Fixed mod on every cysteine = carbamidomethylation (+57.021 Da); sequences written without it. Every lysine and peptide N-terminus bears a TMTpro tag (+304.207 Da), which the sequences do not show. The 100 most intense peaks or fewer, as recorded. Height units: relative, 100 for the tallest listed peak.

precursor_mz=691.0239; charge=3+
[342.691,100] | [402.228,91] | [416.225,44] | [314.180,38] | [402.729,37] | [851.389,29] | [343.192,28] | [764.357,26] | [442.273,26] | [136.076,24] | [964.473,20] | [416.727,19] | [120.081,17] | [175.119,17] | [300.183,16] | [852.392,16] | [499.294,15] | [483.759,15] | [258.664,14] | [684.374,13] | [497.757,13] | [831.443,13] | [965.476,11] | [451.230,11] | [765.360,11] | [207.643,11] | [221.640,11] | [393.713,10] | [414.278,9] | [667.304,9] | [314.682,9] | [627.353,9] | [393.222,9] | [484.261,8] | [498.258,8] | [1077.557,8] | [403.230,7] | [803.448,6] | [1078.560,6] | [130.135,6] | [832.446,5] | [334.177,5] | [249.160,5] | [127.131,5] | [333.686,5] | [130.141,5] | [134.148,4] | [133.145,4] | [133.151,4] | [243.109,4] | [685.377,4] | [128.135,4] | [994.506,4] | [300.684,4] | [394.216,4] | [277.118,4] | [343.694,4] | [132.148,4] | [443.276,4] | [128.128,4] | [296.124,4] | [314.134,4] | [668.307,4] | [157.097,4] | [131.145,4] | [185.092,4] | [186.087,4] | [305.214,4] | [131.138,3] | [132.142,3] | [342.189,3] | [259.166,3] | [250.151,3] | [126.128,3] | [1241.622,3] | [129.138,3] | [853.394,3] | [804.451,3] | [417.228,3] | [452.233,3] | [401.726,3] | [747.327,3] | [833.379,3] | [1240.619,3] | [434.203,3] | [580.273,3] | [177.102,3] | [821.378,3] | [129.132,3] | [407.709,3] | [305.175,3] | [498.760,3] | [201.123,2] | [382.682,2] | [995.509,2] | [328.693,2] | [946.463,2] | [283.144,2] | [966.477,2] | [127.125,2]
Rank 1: HGQGFYLISPSEFER, almost certain, 99%
Modified residues: only the fixed ones | Elemental formula: C89[13C]7H140N22[15N]2O27 | Theoretical neutral mass: 2070.0495 Da | Source protein: Lethal(2) giant larvae protein homolog 1 (Llgl1, Q8K4K5) | Observed mass: 2070.050 Da | Residues the ladder does not order: F13-E14
Fragment assignments:
  175.119 y(1)
  451.230 y(3)
  580.273 y(4)
  667.304 y(5)
  764.357 y(6)
  382.682 y(6)++
  851.389 y(7)
  964.473 y(8)
  1077.557 y(9)
  1240.619 y(10)
  442.273 b(1)
  221.640 b(1)++
  499.294 b(2)
  250.151 b(2)++
  627.353 b(3)
  314.180 b(3)++
  684.374 b(4)
  342.691 b(4)++
  831.443 b(5)
  416.225 b(5)++
  994.506 b(6)
  497.757 b(6)++
  434.203 y(3)-NH3
  747.327 y(6)-NH3
  833.379 y(7)-H2O
  946.463 y(8)-H2O
  305.175 b(3)-H2O++
  333.686 b(4)-H2O++
  334.177 b(4)-NH3++
  407.709 b(5)-NH3++
  414.278 a(1)
  803.448 a(5)
  157.097 SP-CO internal
  185.092 SP internal
  186.087 GQ internal
  201.123 IS internal
  243.109 GQG internal
  277.118 EF internal
  296.124 PSE-H2O internal
  314.134 PSE internal
  120.081 imm F
  136.076 imm Y
  305.214 whole tag
  126.128 reporter ion
  127.125 reporter ion
  127.131 reporter ion
  128.128 reporter ion
  128.135 reporter ion
  129.132 reporter ion
  129.138 reporter ion
  130.135 reporter ion
  130.141 reporter ion
  131.138 reporter ion
  131.145 reporter ion
  132.142 reporter ion
  132.148 reporter ion
  133.145 reporter ion
  133.151 reporter ion
  134.148 reporter ion
  314.682 b(3)++ iso1
  343.192 b(4)++ iso1
  343.694 b(4)++ iso2
  416.727 b(5)++ iso1
  417.228 b(5)++ iso2
  443.276 b(1) iso1
  452.233 y(3) iso1
  498.258 b(6)++ iso1
  498.760 b(6)++ iso2
  668.307 y(5) iso1
  685.377 b(4) iso1
  765.360 y(6) iso1
  804.451 a(5) iso1
  832.446 b(5) iso1
  852.392 y(7) iso1
  853.394 y(7) iso2
  965.476 y(8) iso1
  966.477 y(8) iso2
  995.509 b(6) iso1
  1078.560 y(9) iso1
  1241.622 y(10) iso1

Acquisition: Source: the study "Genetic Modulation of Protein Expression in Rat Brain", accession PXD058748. Species: Rattus norvegicus. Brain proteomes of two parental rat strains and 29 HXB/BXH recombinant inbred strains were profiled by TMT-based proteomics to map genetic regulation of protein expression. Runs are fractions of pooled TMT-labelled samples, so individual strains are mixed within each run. Experimental condition: material: whole brain. Peptides were produced with trypsin as the protease. Acquired on Orbitrap Fusion with HCD.